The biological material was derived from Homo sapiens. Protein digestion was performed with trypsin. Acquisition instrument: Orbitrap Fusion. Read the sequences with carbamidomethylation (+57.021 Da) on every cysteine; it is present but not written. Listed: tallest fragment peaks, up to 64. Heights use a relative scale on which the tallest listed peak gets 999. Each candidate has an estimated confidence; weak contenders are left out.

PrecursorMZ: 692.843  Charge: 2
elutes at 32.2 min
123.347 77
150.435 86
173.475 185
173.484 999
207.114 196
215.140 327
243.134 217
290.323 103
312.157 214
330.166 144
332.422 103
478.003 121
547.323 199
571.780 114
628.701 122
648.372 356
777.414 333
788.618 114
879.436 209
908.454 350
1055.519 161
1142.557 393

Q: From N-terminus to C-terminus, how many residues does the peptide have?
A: Residues: 13.

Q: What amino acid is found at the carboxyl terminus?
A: Lysine, written K.

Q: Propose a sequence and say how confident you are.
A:
#1 LESFMETGKGASK	99%

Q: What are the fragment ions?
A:
215.140: a2+
243.134: b2+
312.157: b3-H2O+
330.166: b3+
547.323: y6+
571.780: y11++
648.372: y7+
777.414: y8+
908.454: y9+
1055.519: y10+
1142.557: y11+

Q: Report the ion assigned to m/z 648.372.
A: m/z: 648.372 | Ion: y7+ | Description: the last 7 residues (TGKGASK), charge 1+

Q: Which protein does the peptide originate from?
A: Interferon-inducible double-stranded RNA-dependent protein kinase activator A (PRKRA, O75569), residues 165 to 177.